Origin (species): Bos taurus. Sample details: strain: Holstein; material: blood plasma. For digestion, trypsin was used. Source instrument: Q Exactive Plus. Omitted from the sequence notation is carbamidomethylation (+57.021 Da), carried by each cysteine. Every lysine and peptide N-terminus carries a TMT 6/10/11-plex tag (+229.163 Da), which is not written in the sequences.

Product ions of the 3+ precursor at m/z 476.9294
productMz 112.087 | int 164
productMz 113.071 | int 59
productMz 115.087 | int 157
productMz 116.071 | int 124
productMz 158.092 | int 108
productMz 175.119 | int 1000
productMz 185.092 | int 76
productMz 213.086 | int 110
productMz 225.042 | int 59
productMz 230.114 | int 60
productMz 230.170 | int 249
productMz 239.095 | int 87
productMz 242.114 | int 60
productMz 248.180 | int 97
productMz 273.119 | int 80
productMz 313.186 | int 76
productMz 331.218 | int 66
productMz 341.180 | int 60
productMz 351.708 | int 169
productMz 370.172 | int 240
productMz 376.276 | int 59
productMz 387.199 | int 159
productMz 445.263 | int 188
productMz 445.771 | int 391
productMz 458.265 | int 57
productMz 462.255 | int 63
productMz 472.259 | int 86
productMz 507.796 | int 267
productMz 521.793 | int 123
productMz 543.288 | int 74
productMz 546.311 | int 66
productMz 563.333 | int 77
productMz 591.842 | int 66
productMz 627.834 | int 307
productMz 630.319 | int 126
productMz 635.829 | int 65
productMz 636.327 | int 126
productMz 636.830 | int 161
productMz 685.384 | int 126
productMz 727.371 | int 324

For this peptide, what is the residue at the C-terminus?
Arginine, i.e. R.

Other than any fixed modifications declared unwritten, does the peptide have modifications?
No.

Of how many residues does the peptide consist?
A total of 11 residues.

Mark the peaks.
175.119 -> y1 +R | 387.199 -> y3 +PD | 543.288 -> y5 +GV | 630.319 -> y6 +S | 727.371 -> y7 +P | 331.218 -> b1 +T | 546.311 -> b3 +TN | 351.708 -> b4^2+ +R | 472.259 -> b7^2+ +PSG | 521.793 -> b8^2+ +V | 627.834 -> b10^2+ +PD | 158.092 -> y1-17 | 273.119 -> y2-17 | 370.172 -> y3-17 | 685.384 -> b4-17 | 185.092 -> int PS | 213.086 -> int PD | 242.114 -> int PSG | 341.180 -> int PSGV | 112.087 -> immonium R-17 | 230.170 -> whole tag

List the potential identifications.
  TTNRPSGVPDR (prob. 0.99)

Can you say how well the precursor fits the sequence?
The error is -1.4 ppm relative to the theoretical m/z of 476.9301.